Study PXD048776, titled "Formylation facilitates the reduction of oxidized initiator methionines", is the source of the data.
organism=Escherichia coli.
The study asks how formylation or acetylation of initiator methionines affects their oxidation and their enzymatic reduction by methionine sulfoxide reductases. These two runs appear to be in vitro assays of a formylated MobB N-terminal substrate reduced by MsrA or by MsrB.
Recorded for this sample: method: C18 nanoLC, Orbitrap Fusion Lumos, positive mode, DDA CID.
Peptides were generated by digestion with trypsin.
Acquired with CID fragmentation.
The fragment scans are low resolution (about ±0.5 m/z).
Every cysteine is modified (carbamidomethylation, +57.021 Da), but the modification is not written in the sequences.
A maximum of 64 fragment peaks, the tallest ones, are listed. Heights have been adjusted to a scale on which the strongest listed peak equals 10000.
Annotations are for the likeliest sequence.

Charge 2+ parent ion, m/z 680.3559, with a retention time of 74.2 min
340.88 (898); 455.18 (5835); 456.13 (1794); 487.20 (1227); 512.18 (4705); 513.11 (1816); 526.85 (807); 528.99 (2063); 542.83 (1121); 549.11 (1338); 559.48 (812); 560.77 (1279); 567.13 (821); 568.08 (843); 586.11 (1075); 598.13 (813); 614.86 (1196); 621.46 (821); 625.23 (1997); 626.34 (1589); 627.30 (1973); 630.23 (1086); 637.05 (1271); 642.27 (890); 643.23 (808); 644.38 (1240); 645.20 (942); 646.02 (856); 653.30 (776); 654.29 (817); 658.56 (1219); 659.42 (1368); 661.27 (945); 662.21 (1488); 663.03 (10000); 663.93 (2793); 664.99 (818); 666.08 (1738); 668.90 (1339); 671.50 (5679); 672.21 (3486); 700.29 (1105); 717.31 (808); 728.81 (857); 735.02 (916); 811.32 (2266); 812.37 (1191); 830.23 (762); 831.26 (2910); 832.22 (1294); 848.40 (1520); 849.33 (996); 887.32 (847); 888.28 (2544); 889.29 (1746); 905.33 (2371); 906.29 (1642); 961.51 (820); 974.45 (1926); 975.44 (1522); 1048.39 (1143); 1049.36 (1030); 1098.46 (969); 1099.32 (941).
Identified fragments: 455.18 y5 | 456.13 y5 isotope | 512.18 y6 | 513.11 y6 isotope | 549.11 b5 | 625.23 y7 | 671.50 p-H2O++ | 672.21 p-NH3++ | 717.31 b6-H2O | 811.32 y8 | 812.37 y8 isotope | 830.23 b7-H2O | 848.40 b7 | 849.33 b7 isotope | 887.32 b8-H2O | 888.28 b8-NH3 | 889.29 b8-NH3 isotope | 905.33 b8 | 906.29 b8 isotope | 974.45 y9 | 975.44 y9 isotope
Candidate: GNTLYWIGPPGGK 99%
Modified residues: none
Calculated mass: 1358.6983 Da
Precursor mass error: -0.8 ppm
Matched intensity: 44%
Bonds covered: 5 of 12
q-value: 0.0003
From protein: 5'/3'-nucleotidase SurE (surE, P0A842)
Neutral mass: 1358.697 Da